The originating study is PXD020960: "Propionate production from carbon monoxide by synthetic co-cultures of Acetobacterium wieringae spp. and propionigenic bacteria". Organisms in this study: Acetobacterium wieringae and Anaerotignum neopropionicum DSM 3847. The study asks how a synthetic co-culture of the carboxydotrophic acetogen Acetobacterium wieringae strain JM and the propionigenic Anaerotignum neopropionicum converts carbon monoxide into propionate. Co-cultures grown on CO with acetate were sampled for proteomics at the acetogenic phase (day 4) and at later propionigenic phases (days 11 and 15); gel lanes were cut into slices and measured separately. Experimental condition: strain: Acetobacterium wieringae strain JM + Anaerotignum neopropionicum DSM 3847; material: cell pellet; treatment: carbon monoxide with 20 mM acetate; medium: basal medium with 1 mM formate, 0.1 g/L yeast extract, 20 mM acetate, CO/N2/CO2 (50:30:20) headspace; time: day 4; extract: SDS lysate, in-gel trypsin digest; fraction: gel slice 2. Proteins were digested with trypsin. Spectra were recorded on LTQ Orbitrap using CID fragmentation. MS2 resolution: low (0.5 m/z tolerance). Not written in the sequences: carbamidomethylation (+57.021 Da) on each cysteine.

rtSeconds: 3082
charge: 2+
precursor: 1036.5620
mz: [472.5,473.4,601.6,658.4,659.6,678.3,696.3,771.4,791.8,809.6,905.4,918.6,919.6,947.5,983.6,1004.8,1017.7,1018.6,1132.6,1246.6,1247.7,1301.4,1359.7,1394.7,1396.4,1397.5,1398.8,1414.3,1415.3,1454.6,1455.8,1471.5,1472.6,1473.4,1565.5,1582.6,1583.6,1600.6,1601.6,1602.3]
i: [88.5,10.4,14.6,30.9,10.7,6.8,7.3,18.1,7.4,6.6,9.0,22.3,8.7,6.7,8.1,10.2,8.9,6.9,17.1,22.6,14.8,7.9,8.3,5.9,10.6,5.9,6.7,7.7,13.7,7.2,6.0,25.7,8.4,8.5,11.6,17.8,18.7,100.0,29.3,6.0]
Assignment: GLTLTNLLNDVM(ox)LGEPSIR (0.99)
Modifications: oxidation on M12
Chemical formula: C89H154N24O30S
Precursor error: +5.4 ppm
Cleavages seen: 9 of 18
Neutral mass: 2071.109 Da
Cleavage: one end was not made by the enzyme
Explained peaks: b15 = 1600.6; y4 = 472.5; y6 = 658.4; b15 M+1 = 1601.6; y11 = 1246.6; y8 = 918.6; y7 = 771.4; y10 = 1132.6; y11 M+1 = 1247.7; y5 = 601.6; y6 M+1 = 659.6; y4 M+1 = 473.4; y9 = 1017.7; y8 M+1 = 919.6; y12 = 1359.7; b7-NH3 = 696.3; y9 M+1 = 1018.6; b8-NH3 = 809.6